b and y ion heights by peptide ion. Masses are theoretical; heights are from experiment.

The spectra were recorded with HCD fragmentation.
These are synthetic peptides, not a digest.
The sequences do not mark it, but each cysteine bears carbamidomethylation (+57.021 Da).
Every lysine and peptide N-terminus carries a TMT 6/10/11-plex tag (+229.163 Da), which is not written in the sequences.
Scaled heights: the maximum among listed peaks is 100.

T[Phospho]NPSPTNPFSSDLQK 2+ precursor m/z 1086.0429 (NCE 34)
376.276: 91.0 y1
411.184: 61.0 b1
504.334: 40.0 y2
525.227: 36.0 b2
617.418: 100.0 y3
709.312: 16.0 b4
731.891: 5.0 y11 2+
732.445: 21.0 y4
819.477: 31.0 y5
823.933: 8.0 y13 2+
906.509: 35.0 y6
1021.455: 11.0 b7
1053.578: 9.0 y7
1150.631: 84.0 y8
1264.673: 16.0 y9
1462.774: 33.0 y11
1549.806: 6.0 y12
1646.859: 23.0 y13
1760.902: 6.0 y14

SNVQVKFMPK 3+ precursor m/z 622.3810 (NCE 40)
317.202: 23.0 b1
376.276: 38.0 y1
431.245: 30.0 b2
473.328: 100.0 y2
530.314: 17.0 b3
554.851: 6.0 y5 2+
557.853: 30.0 b6 2+
604.369: 31.0 y3
631.387: 31.0 b7 2+
658.372: 35.0 b4
668.415: 7.0 y7 2+
696.907: 14.0 b8 2+
751.437: 16.0 y4
757.441: 20.0 b5

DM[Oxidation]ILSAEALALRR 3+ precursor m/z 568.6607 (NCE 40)
175.119: 100.0 y1
222.656: 2.1 y3 2+
258.174: 8.3 y4 2+
314.716: 12.5 y5 2+
331.220: 4.2 y2
345.197: 35.4 b1
350.235: 62.5 y6 2+
414.756: 8.3 y7 2+
444.304: 8.3 y3
450.275: 14.6 y8 2+
492.233: 39.6 b2
493.791: 14.6 y9 2+
515.341: 22.9 y4
550.333: 12.5 y10 2+
605.317: 37.5 b3
606.875: 12.5 y11 2+
628.425: 12.5 y5
680.392: 2.1 y12 2+
699.462: 16.7 y6
718.401: 12.5 b4
805.433: 10.4 b5
828.505: 8.3 y7
876.470: 6.2 b6
899.542: 8.3 y8
986.574: 14.6 y9
1005.512: 6.2 b7
1076.550: 4.2 b8
1099.658: 6.2 y10

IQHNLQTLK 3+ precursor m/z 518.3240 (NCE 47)
304.690: 20.0 b3 2+
343.254: 38.0 b1
361.711: 32.0 b4 2+
376.276: 46.0 y1
418.253: 7.0 b5 2+
471.313: 100.0 b2
489.360: 17.0 y2
590.407: 20.0 y3
608.372: 18.0 b3
718.466: 6.0 y4
722.415: 7.0 b4

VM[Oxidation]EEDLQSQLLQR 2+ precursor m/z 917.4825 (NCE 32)
175.119: 42.0 y1
303.178: 9.0 y2
329.239: 64.0 b1
416.262: 12.0 y3
476.274: 9.0 b2
529.346: 9.0 y4
605.317: 8.0 b3
734.359: 8.0 b4
744.436: 17.0 y6
849.386: 38.0 b5
872.495: 17.0 y7
962.470: 13.0 b6
985.579: 100.0 y8
1090.529: 13.0 b7
1100.606: 20.0 y9
1177.561: 5.0 b8
1229.648: 24.0 y10
1305.619: 11.0 b9
1358.691: 19.0 y11
1418.703: 8.0 b10
1505.726: 12.0 y12
1531.787: 6.0 b11
1659.846: 7.0 b12

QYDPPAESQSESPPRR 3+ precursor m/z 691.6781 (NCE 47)
175.119: 34.0 y1
263.166: 4.0 y4 2+
306.682: 6.0 y5 2+
358.229: 33.0 b1
428.273: 3.0 y3
521.292: 17.0 b2
522.265: 5.0 y9 2+
525.326: 5.0 y4
612.358: 5.0 y5
636.319: 100.0 b3
670.831: 8.0 y12 2+
719.358: 7.0 y13 2+
733.372: 14.0 b4
828.432: 2.0 y7
901.462: 3.0 b6
1030.504: 1.0 b7
1043.523: 1.0 y9

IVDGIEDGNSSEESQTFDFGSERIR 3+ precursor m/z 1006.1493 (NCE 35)
175.119: 16.0 y1
222.656: 6.0 y3 2+
288.203: 5.0 y2
343.254: 21.0 b1
359.204: 4.0 y6 2+
432.738: 100.0 y7 2+
442.323: 9.0 b2
444.304: 5.0 y3
490.251: 3.0 y8 2+
557.350: 37.0 b3
563.786: 3.0 y9 2+
614.371: 9.0 b4
678.339: 2.0 y11 2+
717.400: 3.0 y6
721.855: 15.0 y12 2+
727.455: 21.0 b5
786.376: 8.0 y13 2+
850.897: 2.0 y14 2+
856.498: 16.0 b6
864.469: 26.0 y7
894.413: 3.0 y15 2+
937.929: 3.0 y16 2+
971.525: 32.0 b7
979.496: 4.0 y8
1023.462: 57.0 y18 2+
1028.546: 9.0 b8
1080.975: 7.0 y19 2+
1126.564: 2.0 y9
1142.589: 8.0 b9
1145.496: 3.0 y20 2+
1227.612: 3.0 y10
1229.621: 4.0 b10
1230.549: 41.0 y22 2+
1288.063: 8.0 y23 2+
1337.597: 11.0 y24 2+
1365.122: 3.0 b23 2+
1421.664: 8.0 b24 2+
1442.702: 4.0 y12
1445.696: 3.0 b12
1574.738: 4.0 b13